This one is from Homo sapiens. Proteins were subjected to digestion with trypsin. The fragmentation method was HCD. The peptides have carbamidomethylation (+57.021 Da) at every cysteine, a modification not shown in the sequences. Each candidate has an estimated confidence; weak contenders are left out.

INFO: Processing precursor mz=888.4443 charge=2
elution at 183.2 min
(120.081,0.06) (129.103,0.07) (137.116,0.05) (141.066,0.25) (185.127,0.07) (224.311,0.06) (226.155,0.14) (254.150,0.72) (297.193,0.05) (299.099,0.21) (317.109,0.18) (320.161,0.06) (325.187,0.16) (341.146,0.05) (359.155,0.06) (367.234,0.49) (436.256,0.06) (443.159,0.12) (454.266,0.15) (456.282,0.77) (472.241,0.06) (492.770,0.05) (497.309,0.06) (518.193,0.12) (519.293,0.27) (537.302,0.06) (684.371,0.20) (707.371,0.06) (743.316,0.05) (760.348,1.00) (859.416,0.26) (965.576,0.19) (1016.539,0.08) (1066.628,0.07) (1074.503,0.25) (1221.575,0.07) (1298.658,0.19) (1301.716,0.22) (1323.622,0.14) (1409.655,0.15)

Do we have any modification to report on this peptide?
Yes, the peptide bears carbamylation on the N-terminus.

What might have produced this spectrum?
[+43.0058]-PLLSTFSQVPGSENEK (99%)

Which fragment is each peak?
imm(F) = 120.081, y1-H2O = 129.103, b1 = 141.066, a2 = 226.155, b2 = 254.150, int QVP = 325.187, b3 = 367.234, b4-H2O = 436.256, b4 = 454.266, b5-H2O = 537.302, b6-H2O = 684.371, y7-NH3 = 743.316, y7 = 760.348, y8 = 859.416, b9 = 1016.539, y10 = 1074.503, y11 = 1221.575, y13 = 1409.655

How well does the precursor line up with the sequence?
m/z (calc) = 888.4441; error = +0.2 ppm.

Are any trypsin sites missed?
Missed cleavages: none.

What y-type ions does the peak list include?
y7, y8, y10, y11 and y13.